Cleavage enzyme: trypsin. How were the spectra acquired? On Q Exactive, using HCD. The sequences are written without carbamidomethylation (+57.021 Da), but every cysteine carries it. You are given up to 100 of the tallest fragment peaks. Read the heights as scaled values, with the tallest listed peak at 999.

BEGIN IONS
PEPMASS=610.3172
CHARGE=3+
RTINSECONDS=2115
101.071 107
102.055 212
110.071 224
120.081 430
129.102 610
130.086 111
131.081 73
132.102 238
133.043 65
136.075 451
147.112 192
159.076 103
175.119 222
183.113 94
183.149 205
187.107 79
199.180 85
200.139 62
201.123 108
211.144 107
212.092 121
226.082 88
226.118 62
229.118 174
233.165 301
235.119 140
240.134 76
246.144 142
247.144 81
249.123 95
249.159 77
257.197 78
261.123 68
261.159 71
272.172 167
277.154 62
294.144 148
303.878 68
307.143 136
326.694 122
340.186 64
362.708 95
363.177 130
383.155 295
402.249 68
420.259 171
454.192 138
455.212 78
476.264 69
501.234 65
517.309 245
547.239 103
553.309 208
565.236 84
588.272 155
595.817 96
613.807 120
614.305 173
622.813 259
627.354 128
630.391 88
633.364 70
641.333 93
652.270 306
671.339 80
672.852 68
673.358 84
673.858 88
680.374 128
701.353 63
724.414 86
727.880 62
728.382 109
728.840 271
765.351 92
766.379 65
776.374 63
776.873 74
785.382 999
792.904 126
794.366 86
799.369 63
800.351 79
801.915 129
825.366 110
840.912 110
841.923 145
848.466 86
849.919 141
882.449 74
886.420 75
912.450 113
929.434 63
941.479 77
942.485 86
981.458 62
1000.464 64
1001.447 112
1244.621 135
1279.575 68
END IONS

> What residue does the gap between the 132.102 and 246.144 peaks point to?
The observed gap, 114.042, agrees with the residue mass of asparagine (N), 114.043.

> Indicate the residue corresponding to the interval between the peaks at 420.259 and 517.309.
A residue mass of 97.053, that of proline (P), matches the observed gap of 97.050.

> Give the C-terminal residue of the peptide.
It is leucine or isoleucine (L/I).

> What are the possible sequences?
{"KKYPYW(ox)PHQPIENL": 0.90}

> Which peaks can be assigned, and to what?
imm. Q 101.071
imm. E 102.055
imm. H 110.071
b2++ 129.102
y1 132.102
imm. Y 136.075
y2-NH3 229.118
y2 246.144
b2 257.197
PIE internal 340.186
PHQ internal 363.177
b3-H2O 402.249
b3 420.259
b4 517.309
b9-H2O++ 613.807
b9-NH3++ 614.305
b9++ 622.813
b10++ 671.339
b5 680.374
b11++ 727.880
b11++ M+1 728.382
PYW(ox)PHQ internal 825.366
b13-NH3++ 840.912
y13-H2O++ 841.923
b6 882.449
b9 1244.621

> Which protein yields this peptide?
ATP synthase peripheral stalk subunit d, mitochondrial (ATP5PD, O75947), residues 148 to 161.

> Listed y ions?
y1 and y2.

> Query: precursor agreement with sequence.
Calculated m/z 610.3175 implies an error of -0.6 ppm.